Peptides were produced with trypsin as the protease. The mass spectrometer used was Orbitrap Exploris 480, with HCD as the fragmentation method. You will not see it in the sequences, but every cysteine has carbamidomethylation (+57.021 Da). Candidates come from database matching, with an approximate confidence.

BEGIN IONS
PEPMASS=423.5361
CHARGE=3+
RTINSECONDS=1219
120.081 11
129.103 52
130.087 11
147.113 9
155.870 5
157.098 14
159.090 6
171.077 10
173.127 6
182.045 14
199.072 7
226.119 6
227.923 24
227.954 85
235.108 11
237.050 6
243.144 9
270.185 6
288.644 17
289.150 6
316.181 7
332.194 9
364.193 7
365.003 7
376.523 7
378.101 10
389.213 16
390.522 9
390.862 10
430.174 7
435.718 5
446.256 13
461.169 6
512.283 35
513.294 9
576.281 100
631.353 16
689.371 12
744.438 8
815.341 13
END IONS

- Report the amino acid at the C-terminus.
  K, that is, lysine.

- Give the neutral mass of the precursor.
  The m/z less the proton mass (1.00728), all multiplied by 3, is 1267.586 Da.

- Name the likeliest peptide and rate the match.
  DM(+15.99)DFLNKNQK
Match probability: 0.99

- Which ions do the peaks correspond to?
  120.081 [imm. F]; 129.103 [y1-18]; 130.087 [y1-17]; 147.113 [y1]; 199.072 [b2-64]; 316.181 [y5(2+)]; 378.101 [b3]; 389.213 [y3]; 446.256 [y7(2+)]; 461.169 [b4-64]; 631.353 [y5]; 744.438 [y6]

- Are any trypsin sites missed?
  The number of missed sites is 1: after K7.

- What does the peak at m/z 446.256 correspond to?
  m/z 446.256 represents y7(2+), namely the last 7 residues (FLNKNQK), charge 2+.

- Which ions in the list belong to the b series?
  b3.

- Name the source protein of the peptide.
  Phosphatidylinositol 5-phosphate 4-kinase type-2 gamma (Pip4k2c, Q91XU3, Mus musculus), residues 242 to 251; it is shared, with other genes numbering 2.